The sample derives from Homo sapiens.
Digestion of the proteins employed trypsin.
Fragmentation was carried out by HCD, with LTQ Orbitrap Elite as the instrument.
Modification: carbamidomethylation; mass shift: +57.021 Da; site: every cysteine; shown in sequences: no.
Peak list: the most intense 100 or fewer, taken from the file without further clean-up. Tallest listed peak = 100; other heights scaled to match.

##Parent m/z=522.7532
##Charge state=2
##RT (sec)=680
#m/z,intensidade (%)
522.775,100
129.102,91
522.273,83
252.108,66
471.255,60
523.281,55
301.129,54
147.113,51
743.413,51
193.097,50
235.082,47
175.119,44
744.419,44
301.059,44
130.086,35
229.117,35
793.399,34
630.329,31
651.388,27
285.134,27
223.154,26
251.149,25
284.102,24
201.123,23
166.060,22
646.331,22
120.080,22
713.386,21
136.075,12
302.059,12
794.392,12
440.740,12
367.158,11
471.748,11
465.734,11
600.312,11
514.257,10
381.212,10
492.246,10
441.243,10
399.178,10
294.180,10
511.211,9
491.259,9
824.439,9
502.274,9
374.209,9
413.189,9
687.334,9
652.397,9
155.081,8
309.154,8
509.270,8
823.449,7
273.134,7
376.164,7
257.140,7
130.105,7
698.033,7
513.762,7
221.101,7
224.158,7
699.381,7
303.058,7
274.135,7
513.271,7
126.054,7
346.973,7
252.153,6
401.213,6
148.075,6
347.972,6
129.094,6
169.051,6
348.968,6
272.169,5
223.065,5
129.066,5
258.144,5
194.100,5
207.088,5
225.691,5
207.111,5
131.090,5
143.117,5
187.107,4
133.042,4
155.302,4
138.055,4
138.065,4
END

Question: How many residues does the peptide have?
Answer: Peptide length = 8 residues.

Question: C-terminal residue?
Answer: Lysine [K].

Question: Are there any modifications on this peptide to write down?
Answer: No modification to report.

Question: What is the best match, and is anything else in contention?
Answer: NHFHQSFK
Estimated probability: 99%

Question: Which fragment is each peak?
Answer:
y1+ +K 147.113
y2+ +F 294.180
y3+ +S 381.212
y4+ +Q 509.270
y5+ +H 646.331
y6+ +F 793.399
y7++ +H 465.734
b2+ +NH 252.108
b3+ +F 399.178
b6++ +HQS 376.164
y1-H2O+ 129.102
y1-NH3+ 130.086
y4-H2O+ 491.259
y4-NH3+ 492.246
b2-NH3+ 235.082
b6-H2O++ 367.158
int. FHQ 413.189
immonium F 120.080
y1-H2O+ M+1 130.105
y1-NH3+ M+1 131.090

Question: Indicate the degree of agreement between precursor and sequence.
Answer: Expected m/z 522.7541; deviation -1.8 ppm.